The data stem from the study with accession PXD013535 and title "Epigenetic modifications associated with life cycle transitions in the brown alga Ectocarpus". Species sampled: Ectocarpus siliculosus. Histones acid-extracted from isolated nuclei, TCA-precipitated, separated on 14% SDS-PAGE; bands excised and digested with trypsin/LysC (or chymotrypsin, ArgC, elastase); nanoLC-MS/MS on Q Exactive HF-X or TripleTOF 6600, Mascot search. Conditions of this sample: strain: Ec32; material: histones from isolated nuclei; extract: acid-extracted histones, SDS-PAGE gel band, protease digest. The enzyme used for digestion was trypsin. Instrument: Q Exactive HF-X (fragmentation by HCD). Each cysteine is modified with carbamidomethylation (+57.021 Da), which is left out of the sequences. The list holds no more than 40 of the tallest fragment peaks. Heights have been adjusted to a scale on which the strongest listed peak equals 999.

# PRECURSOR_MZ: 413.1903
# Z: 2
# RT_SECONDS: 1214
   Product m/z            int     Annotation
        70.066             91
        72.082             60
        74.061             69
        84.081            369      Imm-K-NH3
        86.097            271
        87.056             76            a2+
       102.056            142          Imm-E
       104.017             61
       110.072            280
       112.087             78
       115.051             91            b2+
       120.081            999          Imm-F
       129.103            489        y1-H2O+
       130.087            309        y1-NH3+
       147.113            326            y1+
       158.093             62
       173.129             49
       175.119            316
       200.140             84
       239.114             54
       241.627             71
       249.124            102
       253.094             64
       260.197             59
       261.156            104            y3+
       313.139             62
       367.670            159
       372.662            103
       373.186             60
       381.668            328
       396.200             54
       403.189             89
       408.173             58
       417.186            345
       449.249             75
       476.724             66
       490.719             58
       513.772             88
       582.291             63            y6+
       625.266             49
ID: GGESSFGGK
Confidence in the match: 99%
Other contenders: none
PTMs: none
Precursor mass error: -0.5 ppm
Bond coverage: 4 of 8
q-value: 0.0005
Neutral mass: 824.366 Da